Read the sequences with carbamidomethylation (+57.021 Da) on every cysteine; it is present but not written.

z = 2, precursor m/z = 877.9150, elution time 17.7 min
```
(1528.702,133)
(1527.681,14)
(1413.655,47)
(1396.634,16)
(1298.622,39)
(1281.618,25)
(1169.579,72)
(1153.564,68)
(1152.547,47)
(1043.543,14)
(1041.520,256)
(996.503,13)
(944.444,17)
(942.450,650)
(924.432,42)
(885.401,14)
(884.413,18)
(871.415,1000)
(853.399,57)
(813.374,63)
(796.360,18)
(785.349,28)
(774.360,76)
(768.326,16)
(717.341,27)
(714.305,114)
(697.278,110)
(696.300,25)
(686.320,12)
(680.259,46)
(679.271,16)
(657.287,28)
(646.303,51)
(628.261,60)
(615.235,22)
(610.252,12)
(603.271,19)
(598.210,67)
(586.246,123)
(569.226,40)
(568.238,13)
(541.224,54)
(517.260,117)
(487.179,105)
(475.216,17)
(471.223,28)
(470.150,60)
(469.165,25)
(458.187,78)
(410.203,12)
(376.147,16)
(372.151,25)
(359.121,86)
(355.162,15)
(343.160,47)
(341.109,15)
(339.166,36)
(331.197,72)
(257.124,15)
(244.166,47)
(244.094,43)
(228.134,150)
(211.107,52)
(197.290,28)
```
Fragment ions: {"244.17": "y2", "331.20": "y3", "517.26": "y5", "646.30": "y6", "717.34": "y7", "774.36": "y8", "871.42": "y9", "942.45": "y10", "1041.52": "y11", "1169.58": "y12", "1527.68": "y15", "228.13": "b2", "343.16": "b3", "458.19": "b4", "586.25": "b5", "714.31": "b6", "813.37": "b7", "884.41": "b8", "853.40": "y9-H2O", "1152.55": "y12-NH3", "211.11": "b2-NH3", "568.24": "b5-H2O", "696.30": "b6-H2O", "697.28": "b6-NH3", "244.09": "internal-QD", "257.12": "internal-QQ", "355.16": "internal-PGAE", "359.12": "internal-QDD", "372.15": "internal-DQQ", "471.22": "internal-DQQV", "487.18": "internal-QDDQ", "541.22": "internal-PGAEGE"}
Candidate: VQDDQQVAPGAEGESPK, 99%
Formula: C72H115N21O30 | Error: +2.0 ppm | Matched intensity: 78% | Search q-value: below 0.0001 | From protein: Uncharacterized protein (SMACR_08289, A0A8S8ZPF2) | Termini: one end was not made by the enzyme

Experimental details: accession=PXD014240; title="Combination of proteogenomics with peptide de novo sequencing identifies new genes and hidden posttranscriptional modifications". The sample derives from Sordaria macrospora. Conditions of this sample: strain: R19027 (wild type); genotype: wild type; genome: PRJNA391581; material: mycelium; time: 7 days; medium: BMM liquid medium; method: trypsin digestion, pH 8. The proteins had been digested by trypsin.